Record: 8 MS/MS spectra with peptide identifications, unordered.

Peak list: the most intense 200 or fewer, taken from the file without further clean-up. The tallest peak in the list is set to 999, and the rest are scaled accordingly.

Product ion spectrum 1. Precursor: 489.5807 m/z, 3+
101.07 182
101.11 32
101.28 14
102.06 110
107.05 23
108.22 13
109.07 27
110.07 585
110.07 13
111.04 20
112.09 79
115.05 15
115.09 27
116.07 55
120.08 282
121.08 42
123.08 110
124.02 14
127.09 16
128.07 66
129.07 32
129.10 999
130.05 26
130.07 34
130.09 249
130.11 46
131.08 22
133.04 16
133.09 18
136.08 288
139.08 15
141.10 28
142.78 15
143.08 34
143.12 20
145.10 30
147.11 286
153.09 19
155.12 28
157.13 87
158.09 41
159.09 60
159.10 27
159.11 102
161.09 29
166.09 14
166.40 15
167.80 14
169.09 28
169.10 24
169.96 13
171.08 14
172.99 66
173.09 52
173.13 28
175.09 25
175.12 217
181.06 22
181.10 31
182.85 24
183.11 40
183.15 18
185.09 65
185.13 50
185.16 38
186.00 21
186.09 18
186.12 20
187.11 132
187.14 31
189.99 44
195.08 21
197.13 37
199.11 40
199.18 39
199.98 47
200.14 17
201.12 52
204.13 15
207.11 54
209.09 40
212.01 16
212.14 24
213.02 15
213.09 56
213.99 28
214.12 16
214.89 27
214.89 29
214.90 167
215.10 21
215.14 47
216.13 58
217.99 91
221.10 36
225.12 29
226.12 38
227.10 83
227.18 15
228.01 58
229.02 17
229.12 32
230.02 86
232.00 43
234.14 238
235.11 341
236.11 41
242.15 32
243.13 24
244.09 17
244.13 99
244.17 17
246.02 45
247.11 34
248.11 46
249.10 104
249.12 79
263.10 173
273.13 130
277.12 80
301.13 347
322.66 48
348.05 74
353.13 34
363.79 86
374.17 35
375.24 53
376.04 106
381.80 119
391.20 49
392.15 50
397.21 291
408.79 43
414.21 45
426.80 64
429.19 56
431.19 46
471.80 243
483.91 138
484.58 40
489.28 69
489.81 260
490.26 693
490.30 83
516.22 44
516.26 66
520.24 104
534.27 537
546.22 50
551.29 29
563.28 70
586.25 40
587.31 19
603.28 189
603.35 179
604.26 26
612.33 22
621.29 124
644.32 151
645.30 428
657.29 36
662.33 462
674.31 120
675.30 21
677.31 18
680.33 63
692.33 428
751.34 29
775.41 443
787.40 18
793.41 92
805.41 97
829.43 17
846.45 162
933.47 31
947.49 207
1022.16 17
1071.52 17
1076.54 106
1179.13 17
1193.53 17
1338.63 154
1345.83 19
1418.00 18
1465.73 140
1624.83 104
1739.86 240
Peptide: KDFETAIQHYSK 0.99
What each peak is: 129.10 is y1-H2O, 110.07 is H immonium, 534.27 is y4, 662.33 is y5, 775.41 is y6, 692.33 is b6, 645.30 is y5-NH3, 301.13 is internal HY, 235.11 is internal DF-CO, 397.21 is y3, 136.08 is Y immonium, 147.11 is y1, 120.08 is F immonium, 130.09 is y1-NH3, 234.14 is y2, 947.49 is y8, 603.28 is b5-H2O, 101.07 is Q immonium, 263.10 is internal DF, 846.45 is y7, 1338.63 is y11, 644.32 is y5-H2O, 483.91 is precursor-NH3³⁺, 273.13 is internal HY-CO, 621.29 is b5, 674.31 is b6-H2O, 102.06 is E immonium, 1076.54 is y9, 520.24 is b4, 244.13 is b2, 805.41 is b7, 157.13 is internal AI-CO, 227.10 is b2-NH3, 277.12 is internal FE, 249.12 is internal FE-CO, 516.26 is y4-H2O, 216.13 is a2, 429.19 is internal QHY, 173.09 is internal TA, 392.15 is internal DFE, 185.13 is internal AI, 391.20 is b3, 322.66 is y5-H2O²⁺, 516.22 is internal QHYS, 121.08 is F immonium 13C, 236.11 is internal DF-CO 13C, 199.11 is y3²⁺, 226.12 is b2-H2O, 374.17 is b3-NH3, 101.11 is a1, 242.15 is internal IQ, 933.47 is b8, 145.10 is internal TA-CO, 604.26 is b5-NH3, 675.30 is b6-NH3, 787.40 is b7-H2O, 829.43 is y7-NH3

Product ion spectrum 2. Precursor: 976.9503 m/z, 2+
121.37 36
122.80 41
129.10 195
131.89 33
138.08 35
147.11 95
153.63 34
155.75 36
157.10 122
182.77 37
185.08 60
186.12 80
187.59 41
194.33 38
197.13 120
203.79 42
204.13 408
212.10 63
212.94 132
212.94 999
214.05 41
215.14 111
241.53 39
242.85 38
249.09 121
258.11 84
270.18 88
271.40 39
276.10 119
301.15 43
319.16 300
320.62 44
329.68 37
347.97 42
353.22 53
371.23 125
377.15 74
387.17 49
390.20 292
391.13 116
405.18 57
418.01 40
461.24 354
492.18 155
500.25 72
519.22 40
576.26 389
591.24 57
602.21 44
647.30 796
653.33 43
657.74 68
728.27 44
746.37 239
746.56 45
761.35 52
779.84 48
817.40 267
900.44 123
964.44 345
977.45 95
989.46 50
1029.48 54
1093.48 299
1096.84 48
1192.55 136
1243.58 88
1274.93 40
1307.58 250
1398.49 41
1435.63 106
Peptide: GVITM[Oxidation]QDVEM[Oxidation]AVADAADGK 0.99
What each peak is: 647.30 is y7, 204.13 is y2, 576.26 is y6, 461.24 is y5, 964.44 is y10, 319.16 is y3, 1093.48 is y11, 390.20 is y4, 817.40 is y9, 1307.58 is y13, 746.37 is y8, 129.10 is a2, 492.18 is internal TM[Oxidation]QD, 1192.55 is y12, 371.23 is b4, 900.44 is y10-CH4SO, 157.10 is b2, 249.09 is internal TM[Oxidation], 197.13 is internal IT-H2O, 276.10 is internal M[Oxidation]Q, 391.13 is internal M[Oxidation]QD, 215.14 is internal IT, 1435.63 is y14, 147.11 is y1, 1243.58 is y13-CH4SO, 270.18 is b3, 258.11 is internal ADA, 186.12 is y2-H2O, 377.15 is internal TM[Oxidation]Q, 500.25 is b5-H2O, 1029.48 is y11-CH4SO, 353.22 is b4-H2O, 761.35 is b7, 989.46 is b9, 301.15 is y3-H2O

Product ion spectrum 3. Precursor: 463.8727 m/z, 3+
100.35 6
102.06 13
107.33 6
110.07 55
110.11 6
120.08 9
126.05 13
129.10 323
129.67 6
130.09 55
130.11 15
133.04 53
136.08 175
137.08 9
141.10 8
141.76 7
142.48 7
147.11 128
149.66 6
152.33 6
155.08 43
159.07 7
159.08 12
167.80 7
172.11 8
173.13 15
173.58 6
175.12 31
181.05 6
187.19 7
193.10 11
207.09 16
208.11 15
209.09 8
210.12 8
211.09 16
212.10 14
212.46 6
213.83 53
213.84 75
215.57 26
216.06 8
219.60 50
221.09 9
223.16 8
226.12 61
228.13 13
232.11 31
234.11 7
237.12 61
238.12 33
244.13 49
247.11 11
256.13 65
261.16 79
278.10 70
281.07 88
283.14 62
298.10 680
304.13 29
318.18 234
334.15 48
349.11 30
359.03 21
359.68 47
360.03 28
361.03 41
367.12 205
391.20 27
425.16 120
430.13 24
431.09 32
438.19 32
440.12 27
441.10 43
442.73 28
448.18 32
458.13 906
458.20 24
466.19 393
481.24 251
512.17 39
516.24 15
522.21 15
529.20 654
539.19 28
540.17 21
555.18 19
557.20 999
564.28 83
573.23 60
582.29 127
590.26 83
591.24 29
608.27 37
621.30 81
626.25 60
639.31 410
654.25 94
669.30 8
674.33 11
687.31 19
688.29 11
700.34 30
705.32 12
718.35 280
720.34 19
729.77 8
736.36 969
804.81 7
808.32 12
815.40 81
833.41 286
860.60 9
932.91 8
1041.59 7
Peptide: C[Carbamidomethyl]HC[Carbamidomethyl]VPPGTYGNK 0.99
What each peak is: 557.20 is b4, 736.36 is y7, 458.13 is b3, 298.10 is b2, 529.20 is a4, 639.31 is y6, 129.10 is y1-H2O, 833.41 is y8, 718.35 is y7-H2O, 481.24 is y4, 318.18 is y3, 136.08 is Y immonium, 147.11 is y1, 582.29 is y5, 654.25 is b5, 564.28 is y5-H2O, 590.26 is internal PGTYGN, 621.30 is y6-H2O, 815.40 is y8-H2O, 261.16 is y2, 256.13 is internal PGT, 626.25 is a5, 130.09 is y1-NH3, 110.07 is H immonium, 133.04 is a1, 244.13 is y2-NH3, 359.68 is y7-H2O²⁺, 155.08 is internal PG, 238.12 is internal PGT-H2O, 539.19 is b4-H2O, 440.12 is b3-H2O, 430.13 is a3, 130.11 is y1-H2O 13C, 516.24 is internal PPGTY, 808.32 is b7, 159.08 is internal GT, 193.10 is internal YG-CO, 137.08 is Y immonium 13C, 221.09 is internal YG

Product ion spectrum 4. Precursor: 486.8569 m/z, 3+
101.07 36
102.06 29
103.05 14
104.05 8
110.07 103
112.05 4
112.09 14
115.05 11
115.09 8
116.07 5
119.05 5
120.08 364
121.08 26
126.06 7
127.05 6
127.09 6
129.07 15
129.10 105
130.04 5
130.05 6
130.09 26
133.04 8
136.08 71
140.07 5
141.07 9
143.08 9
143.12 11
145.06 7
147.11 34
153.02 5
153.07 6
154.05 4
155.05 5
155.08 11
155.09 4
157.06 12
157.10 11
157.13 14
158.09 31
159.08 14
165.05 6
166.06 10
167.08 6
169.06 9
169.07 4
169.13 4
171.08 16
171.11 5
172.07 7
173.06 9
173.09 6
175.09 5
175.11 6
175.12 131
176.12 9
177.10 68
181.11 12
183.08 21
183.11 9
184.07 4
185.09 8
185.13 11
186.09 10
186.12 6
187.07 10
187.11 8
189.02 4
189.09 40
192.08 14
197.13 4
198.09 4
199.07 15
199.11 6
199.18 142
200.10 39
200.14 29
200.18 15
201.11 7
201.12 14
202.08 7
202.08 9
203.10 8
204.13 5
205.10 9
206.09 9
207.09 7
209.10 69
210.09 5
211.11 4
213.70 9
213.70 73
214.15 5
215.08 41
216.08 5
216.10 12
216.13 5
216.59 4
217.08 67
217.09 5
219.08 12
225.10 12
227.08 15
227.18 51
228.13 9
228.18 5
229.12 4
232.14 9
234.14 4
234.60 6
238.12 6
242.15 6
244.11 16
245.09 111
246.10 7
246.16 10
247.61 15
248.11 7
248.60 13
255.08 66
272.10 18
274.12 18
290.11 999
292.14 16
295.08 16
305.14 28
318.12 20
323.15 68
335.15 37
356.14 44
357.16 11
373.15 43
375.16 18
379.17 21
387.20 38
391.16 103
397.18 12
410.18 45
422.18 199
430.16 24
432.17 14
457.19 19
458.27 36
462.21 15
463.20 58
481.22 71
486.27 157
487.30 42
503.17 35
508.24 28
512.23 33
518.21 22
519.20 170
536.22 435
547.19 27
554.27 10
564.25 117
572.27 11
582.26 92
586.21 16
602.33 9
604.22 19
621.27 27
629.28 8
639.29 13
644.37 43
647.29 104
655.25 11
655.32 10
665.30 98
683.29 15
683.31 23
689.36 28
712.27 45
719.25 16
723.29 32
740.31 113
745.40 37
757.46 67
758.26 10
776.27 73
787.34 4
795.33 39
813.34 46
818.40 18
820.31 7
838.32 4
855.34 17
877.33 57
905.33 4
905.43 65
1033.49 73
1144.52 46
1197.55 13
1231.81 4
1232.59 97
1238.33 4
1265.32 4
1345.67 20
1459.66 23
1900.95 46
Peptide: AHM[Oxidation]M[Oxidation]TDGFNSC[Carbamidomethyl]R 0.99
What each peak is: 536.22 is y4, 120.08 is F immonium, 422.18 is y3, 519.20 is b9²⁺, 175.12 is y1, 740.31 is y6, 110.07 is H immonium, 776.27 is b7, 209.10 is b2, 712.27 is b7-CH4SO, 356.14 is b3, 335.15 is y2, 503.17 is b4, 723.29 is y6-NH3, 158.09 is y1-NH3, 121.08 is F immonium 13C, 518.21 is y4-H2O, 318.12 is y2-NH3, 604.22 is b5, 855.34 is y7, 586.21 is b5-H2O, 719.25 is b6, 292.14 is b3-CH4SO, 683.29 is y5, 112.09 is R-NH3 immonium, 181.11 is a2, 655.25 is b6-CH4SO, 758.26 is b7-H2O, 176.12 is y1 13C, 133.04 is C(cam) immonium, 104.05 is M immonium, 905.33 is b8-H2O, 838.32 is y7-NH3

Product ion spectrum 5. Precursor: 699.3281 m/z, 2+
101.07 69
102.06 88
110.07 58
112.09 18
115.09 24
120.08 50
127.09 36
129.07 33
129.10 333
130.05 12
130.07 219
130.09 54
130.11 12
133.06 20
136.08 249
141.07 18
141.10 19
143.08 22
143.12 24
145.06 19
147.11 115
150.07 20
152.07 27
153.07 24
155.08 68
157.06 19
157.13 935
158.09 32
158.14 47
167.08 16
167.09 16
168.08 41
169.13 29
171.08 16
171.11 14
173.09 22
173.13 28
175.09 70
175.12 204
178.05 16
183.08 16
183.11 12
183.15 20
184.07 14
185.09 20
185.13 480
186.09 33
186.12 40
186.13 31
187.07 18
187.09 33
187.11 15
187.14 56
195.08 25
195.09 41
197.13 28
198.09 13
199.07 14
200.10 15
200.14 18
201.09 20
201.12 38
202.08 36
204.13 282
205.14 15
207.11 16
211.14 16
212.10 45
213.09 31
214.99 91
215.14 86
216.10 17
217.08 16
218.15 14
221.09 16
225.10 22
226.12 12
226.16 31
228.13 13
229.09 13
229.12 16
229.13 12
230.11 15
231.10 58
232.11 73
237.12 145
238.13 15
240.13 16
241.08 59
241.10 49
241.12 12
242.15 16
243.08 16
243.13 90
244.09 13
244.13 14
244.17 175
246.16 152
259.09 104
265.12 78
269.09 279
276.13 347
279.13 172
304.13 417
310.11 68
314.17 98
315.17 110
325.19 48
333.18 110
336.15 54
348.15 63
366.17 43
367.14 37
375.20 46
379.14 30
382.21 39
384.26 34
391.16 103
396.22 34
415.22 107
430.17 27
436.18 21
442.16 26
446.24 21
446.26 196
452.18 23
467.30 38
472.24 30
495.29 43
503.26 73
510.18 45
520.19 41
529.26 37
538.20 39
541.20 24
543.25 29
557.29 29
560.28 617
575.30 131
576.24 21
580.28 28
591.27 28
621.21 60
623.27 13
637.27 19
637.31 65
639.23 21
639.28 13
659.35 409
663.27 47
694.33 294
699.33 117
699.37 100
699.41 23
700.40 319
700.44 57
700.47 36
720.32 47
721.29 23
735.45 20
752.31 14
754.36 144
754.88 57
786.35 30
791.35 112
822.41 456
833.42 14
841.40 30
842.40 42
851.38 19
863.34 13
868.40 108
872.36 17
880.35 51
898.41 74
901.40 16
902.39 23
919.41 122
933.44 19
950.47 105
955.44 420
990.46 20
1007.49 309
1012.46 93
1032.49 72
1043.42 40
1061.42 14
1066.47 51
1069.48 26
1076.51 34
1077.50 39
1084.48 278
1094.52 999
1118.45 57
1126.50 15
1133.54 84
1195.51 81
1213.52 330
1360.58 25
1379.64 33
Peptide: TYTLQAESEAER 0.98
What each peak is: 136.08 is Y immonium, 175.12 is y1, 237.12 is a2, 919.41 is y8, 699.33 is precursor²⁺, 791.35 is y7, 102.06 is E immonium, 1133.54 is y10, 265.12 is b2, 1032.49 is y9, 101.07 is Q immonium, 348.15 is b3-H2O, 720.32 is y6, 375.20 is y3, 366.17 is b3, 158.09 is y1-NH3, 591.27 is y5, 902.39 is y8-NH3, 112.09 is R-NH3 immonium, 901.40 is y8-H2O, 238.13 is a2 13C

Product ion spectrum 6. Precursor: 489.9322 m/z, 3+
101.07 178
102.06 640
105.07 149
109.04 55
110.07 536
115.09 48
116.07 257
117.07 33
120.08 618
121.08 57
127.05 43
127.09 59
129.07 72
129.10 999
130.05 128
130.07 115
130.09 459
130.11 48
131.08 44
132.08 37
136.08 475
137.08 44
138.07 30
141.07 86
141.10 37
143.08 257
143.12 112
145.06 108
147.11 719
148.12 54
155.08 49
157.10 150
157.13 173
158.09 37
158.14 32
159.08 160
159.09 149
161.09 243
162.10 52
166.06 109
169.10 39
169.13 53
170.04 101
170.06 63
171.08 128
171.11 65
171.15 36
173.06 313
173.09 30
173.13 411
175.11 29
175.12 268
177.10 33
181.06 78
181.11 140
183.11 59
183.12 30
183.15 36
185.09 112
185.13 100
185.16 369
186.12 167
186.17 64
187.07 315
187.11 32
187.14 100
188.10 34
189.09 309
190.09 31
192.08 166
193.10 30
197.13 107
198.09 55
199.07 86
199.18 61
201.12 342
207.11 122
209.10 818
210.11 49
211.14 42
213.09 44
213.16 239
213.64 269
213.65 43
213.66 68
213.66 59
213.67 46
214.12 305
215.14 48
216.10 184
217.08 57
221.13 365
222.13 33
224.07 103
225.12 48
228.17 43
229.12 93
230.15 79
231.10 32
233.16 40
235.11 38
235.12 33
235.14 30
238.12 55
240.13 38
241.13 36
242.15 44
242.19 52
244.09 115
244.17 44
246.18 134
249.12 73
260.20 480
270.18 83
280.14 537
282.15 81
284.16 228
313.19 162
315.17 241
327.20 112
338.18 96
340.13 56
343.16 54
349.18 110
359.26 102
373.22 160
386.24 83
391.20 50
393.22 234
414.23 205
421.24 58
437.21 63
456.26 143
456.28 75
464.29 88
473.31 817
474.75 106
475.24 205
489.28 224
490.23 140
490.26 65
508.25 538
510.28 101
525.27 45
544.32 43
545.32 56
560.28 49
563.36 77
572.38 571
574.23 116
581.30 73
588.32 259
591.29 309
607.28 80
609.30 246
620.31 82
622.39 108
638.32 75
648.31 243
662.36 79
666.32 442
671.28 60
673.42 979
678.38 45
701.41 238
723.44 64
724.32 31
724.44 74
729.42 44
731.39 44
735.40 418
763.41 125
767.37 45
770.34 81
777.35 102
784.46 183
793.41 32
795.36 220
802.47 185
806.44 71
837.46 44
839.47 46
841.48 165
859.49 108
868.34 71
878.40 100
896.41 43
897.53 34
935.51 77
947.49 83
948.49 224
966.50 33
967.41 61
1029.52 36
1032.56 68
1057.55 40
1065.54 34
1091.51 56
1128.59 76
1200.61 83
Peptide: AHALDTGETVNVLK 0.99
What each peak is: 129.10 is y1-H2O, 673.42 is y6, 209.10 is b2, 473.31 is y4, 147.11 is y1, 102.06 is E immonium, 572.38 is y5, 508.25 is b5, 280.14 is b3, 110.07 is H immonium, 260.20 is y2, 130.09 is y1-NH3, 666.32 is b7, 591.29 is b6-H2O, 609.30 is b6, 648.31 is b7-H2O, 315.17 is internal TVN, 393.22 is b4, 795.36 is b8, 414.23 is internal TVNV, 802.47 is y7, 784.46 is y7-H2O, 841.48 is y8-H2O, 313.19 is internal VNV, 181.11 is a2, 327.20 is internal NVL, 859.49 is y8, 777.35 is b8-H2O, 359.26 is y3, 878.40 is b9-H2O, 638.32 is a7, 456.28 is y4-NH3, 581.30 is a6, 437.21 is internal HALD, 421.24 is y8-H2O²⁺, 1091.51 is b11-H2O, 148.12 is y1 13C, 242.19 is y2-H2O, 210.11 is b2 13C, 767.37 is a8, 896.41 is b9, 1057.55 is y10-H2O

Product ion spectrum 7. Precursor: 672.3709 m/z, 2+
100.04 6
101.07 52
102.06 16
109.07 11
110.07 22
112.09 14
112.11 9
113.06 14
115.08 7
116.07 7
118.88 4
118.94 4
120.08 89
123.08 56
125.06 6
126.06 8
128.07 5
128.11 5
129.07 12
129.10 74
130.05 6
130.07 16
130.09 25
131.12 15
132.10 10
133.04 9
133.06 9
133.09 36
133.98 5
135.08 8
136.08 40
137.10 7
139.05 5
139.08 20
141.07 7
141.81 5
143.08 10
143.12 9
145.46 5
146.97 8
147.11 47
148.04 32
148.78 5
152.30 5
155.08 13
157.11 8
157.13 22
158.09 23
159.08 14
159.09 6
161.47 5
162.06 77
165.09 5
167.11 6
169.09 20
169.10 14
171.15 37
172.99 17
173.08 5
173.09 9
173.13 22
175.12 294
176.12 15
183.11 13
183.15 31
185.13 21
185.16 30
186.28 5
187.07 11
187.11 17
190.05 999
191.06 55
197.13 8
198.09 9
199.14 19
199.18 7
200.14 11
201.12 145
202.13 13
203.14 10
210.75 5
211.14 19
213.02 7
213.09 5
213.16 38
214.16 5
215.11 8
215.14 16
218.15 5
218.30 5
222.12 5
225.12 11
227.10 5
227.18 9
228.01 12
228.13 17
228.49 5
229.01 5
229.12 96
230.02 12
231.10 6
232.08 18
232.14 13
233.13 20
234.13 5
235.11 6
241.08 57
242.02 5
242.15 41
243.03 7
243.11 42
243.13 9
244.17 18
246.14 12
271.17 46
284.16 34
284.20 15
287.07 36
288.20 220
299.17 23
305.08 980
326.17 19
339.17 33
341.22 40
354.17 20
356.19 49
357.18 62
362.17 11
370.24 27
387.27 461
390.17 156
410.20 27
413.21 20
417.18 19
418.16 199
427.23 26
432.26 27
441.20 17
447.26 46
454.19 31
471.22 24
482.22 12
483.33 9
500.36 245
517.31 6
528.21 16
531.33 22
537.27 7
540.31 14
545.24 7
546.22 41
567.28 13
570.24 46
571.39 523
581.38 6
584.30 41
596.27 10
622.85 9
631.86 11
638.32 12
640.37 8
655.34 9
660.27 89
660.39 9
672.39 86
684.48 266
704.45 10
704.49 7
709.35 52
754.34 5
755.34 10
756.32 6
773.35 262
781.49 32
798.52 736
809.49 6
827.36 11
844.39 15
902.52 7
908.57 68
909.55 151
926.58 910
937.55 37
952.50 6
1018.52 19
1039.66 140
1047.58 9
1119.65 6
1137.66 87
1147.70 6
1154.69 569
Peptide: [Acetyl]-M[Oxidation]DLQNLAIVLR 0.99
What each peak is: 190.05 is b1, 305.08 is b2, 926.58 is y8, 798.52 is y7, 1154.69 is y10, 571.39 is y5, 387.27 is y3, 175.12 is y1, 684.48 is y6, 773.35 is b6, 500.36 is y4, 288.20 is y2, 418.16 is b3, 390.17 is a3, 909.55 is y8-NH3, 201.12 is internal DL-CO, 1039.66 is y9, 229.12 is internal DL, 660.27 is b5, 1137.66 is y10-NH3, 162.06 is a1, 357.18 is internal DLQ, 241.08 is b2-CH4SO, 191.06 is b1 13C, 709.35 is b6-CH4SO, 101.07 is Q immonium, 356.19 is internal LQN, 271.17 is y2-NH3, 243.11 is internal QN, 546.22 is b4, 242.15 is internal LQ, 213.16 is internal IV, 287.07 is b2-H2O, 781.49 is y7-NH3, 185.16 is internal IV-CO, 370.24 is y3-NH3, 427.23 is internal QNLA, 471.22 is internal DLQN, 299.17 is internal NLA, 158.09 is y1-NH3, 157.13 is internal LA-CO, 185.13 is internal LA, 354.17 is b3-CH4SO, 228.13 is internal NL, 528.21 is b4-H2O, 284.20 is internal AIV, 844.39 is b7, 176.12 is y1 13C, 112.09 is R-NH3 immonium, 202.13 is internal DL-CO 13C, 482.22 is b4-CH4SO, 827.36 is b7-NH3, 200.14 is internal NL-CO, 596.27 is b5-CH4SO, 755.34 is b6-H2O, 483.33 is y4-NH3, 215.11 is internal QN-CO, 640.37 is precursor-CH4SO²⁺, 157.11 is y1-H2O, 756.32 is b6-NH3, 214.16 is internal IV 13C

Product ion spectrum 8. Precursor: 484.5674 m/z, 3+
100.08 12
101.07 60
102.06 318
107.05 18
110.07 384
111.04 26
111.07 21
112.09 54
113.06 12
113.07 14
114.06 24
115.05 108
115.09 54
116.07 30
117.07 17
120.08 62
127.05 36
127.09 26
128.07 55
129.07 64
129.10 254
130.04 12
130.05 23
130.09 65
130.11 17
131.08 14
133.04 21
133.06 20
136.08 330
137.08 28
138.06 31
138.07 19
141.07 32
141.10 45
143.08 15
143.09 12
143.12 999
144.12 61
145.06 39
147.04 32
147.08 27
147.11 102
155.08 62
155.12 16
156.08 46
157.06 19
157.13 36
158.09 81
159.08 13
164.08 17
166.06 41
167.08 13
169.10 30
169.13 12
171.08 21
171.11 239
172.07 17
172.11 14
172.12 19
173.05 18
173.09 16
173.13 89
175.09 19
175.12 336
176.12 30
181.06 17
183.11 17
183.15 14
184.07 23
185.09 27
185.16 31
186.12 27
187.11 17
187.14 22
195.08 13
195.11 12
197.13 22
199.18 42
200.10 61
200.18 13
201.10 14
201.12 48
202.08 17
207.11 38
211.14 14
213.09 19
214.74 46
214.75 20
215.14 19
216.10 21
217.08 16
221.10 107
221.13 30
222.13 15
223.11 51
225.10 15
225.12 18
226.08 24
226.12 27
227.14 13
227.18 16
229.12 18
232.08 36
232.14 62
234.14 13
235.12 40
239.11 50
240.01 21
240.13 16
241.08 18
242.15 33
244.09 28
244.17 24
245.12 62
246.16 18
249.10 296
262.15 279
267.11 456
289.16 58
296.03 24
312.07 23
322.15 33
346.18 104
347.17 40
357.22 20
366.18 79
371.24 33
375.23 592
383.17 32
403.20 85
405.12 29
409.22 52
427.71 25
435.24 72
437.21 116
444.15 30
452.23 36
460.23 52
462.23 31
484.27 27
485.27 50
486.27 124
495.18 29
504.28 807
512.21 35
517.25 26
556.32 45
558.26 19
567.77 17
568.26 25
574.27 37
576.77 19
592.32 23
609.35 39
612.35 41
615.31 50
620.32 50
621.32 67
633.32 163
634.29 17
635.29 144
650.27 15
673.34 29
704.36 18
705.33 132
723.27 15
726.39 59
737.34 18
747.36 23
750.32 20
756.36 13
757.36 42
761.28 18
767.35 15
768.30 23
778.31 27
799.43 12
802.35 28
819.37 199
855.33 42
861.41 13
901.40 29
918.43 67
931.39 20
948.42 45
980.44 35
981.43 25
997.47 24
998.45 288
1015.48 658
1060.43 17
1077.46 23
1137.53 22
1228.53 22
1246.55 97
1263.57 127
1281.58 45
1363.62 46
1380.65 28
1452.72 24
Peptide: AVEHPGNNEELSR 0.99
What each peak is: 143.12 is a2, 504.28 is y4, 1015.48 is y9, 375.23 is y3, 267.11 is internal EH, 110.07 is H immonium, 175.12 is y1, 102.06 is E immonium, 249.10 is internal EH-H2O, 998.45 is y9-NH3, 262.15 is y2, 171.11 is b2, 819.37 is b8, 633.32 is y5, 705.33 is b7, 1263.57 is y11-H2O, 486.27 is y4-H2O, 437.21 is b4, 173.13 is internal LS-CO, 158.09 is y1-NH3, 366.18 is internal VEH, 918.43 is y8, 155.08 is internal PG, 245.12 is y2-NH3, 144.12 is a2 13C, 112.09 is R-NH3 immonium, 409.22 is a4, 615.31 is y5-H2O, 239.11 is internal EH-CO, 201.12 is internal LS, 1363.62 is y12-NH3, 948.42 is b9, 1281.58 is y11, 235.12 is internal HP, 512.21 is internal PGNNE, 383.17 is internal PGNN, 176.12 is y1 13C, 901.40 is y8-NH3, 802.35 is b8-NH3, 244.09 is internal NE, 1380.65 is y12, 127.09 is internal PG-CO, 568.26 is y10-NH3²⁺, 997.47 is y9-H2O, 226.08 is internal NE-H2O, 1077.46 is b10, 747.36 is y6, 111.07 is H immonium 13C, 216.10 is internal NE-CO, 357.22 is y3-H2O, 931.39 is b9-NH3, 172.12 is b2 13C, 576.77 is y10²⁺, 229.12 is internal VE, 1060.43 is b10-NH3, 172.07 is internal GN, 567.77 is y10-H2O²⁺, 183.11 is internal LS-H2O, 861.41 is y7

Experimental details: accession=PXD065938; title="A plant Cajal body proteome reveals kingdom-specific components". Material from Nicotiana benthamiana was analysed. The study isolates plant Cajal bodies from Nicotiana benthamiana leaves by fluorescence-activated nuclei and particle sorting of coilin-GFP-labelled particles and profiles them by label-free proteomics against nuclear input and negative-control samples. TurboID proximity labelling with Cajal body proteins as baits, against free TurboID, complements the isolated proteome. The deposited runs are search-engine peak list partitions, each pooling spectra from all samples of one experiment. Enzyme used for proteolysis: trypsin. Where isotope peaks gave a fragment's charge, it was converted to its singly charged m/z.